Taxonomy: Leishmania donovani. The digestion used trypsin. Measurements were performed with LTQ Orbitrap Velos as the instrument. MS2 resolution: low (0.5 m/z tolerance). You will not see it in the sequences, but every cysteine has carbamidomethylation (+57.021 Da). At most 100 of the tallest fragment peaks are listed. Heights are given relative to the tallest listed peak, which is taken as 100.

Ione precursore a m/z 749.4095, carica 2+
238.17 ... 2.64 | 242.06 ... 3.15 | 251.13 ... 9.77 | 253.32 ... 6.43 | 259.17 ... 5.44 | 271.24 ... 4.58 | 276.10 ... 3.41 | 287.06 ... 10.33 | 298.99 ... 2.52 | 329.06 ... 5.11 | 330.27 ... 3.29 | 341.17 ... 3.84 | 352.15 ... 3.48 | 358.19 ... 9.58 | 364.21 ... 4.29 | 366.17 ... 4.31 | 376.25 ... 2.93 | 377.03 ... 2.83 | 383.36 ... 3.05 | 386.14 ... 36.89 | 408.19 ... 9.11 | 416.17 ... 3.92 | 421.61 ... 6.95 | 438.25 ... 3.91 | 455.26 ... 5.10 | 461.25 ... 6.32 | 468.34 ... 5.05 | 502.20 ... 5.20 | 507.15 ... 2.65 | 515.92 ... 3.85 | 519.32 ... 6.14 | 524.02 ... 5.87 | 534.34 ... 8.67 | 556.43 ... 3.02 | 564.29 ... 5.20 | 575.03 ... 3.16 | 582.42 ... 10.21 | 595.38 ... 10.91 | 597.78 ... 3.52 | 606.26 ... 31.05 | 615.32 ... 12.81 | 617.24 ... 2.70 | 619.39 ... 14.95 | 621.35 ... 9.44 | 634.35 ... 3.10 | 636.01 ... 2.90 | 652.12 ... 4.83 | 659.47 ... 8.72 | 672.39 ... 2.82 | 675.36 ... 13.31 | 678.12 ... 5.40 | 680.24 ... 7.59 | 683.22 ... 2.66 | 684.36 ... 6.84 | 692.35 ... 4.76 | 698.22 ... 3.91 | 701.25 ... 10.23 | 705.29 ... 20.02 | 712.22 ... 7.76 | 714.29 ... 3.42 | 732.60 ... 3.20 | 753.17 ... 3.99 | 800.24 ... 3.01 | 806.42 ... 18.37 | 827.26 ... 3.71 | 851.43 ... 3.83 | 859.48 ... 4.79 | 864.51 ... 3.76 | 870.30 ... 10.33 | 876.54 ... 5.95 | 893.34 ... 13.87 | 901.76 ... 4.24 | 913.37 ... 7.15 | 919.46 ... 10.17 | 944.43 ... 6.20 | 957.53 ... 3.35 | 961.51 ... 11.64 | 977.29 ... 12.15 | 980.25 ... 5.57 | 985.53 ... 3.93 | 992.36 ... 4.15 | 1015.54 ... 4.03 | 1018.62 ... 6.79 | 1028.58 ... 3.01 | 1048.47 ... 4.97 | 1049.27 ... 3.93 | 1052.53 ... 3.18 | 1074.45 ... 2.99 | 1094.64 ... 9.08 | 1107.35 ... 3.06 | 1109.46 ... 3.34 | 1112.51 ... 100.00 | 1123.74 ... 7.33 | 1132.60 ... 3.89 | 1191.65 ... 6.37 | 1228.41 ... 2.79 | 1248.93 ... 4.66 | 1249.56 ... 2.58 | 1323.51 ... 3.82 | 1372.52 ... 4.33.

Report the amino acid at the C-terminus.
That is arginine (R).

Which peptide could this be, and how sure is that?
  IHDNVITVSSGTVR	99%

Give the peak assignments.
{"606.26": "y6", "705.29": "y7", "806.42": "y8", "675.36": "b6-NH3", "615.32": "y12-H2O(2+)", "961.51": "b9-H2O", "919.46": "y9", "251.13": "b2", "358.19": "y3-NH3", "1018.62": "y10", "519.32": "y5", "502.20": "y5-NH3", "1048.47": "b10-H2O", "692.35": "b6", "366.17": "b3", "1132.60": "y11"}